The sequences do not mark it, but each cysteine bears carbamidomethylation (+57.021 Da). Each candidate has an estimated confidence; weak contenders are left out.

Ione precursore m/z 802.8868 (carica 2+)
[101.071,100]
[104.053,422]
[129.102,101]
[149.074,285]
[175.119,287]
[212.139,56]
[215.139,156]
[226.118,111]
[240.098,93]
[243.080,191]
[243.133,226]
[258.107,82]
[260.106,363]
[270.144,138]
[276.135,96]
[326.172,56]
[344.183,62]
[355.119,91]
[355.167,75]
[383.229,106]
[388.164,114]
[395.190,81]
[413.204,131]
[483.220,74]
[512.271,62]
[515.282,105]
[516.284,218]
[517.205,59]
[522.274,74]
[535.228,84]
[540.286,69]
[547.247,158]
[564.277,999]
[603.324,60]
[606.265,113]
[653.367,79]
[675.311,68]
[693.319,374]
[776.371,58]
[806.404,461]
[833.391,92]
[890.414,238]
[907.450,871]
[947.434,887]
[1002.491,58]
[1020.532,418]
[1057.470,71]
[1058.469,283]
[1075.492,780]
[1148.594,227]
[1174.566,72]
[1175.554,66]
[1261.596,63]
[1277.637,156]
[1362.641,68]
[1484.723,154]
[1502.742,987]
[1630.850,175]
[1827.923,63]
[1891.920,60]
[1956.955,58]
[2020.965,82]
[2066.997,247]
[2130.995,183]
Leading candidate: LETSVQGGGGLAMNDR 0.50; else LETSVQGGGGIAMNDR 0.50
Observed mass: 1603.759 Da
Matched peaks (best match): 947.434 y10 | 1075.492 y11 | 104.053 immonium M | 175.119 y1 | 1058.469 y11-NH3 | 890.414 y9 | 243.133 b2 | 215.139 a2 | 413.204 b4-H2O | 606.265 y5 | 101.071 immonium Q | 833.391 y8 | 535.228 y4 | 1174.566 y12 | 1362.641 y14 | 1261.596 y13 | 344.183 b3 | 512.271 b5-H2O | 776.371 y7 | 326.172 b3-H2O

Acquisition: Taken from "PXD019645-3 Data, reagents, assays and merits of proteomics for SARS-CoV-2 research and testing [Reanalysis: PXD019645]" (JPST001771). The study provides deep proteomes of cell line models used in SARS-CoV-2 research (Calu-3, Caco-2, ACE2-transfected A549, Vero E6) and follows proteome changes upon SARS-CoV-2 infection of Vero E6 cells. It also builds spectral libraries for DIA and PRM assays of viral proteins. The sample: material: cells. Enzymatic digestion was performed using trypsin. Measurements were performed with Orbitrap Fusion Lumos as the instrument.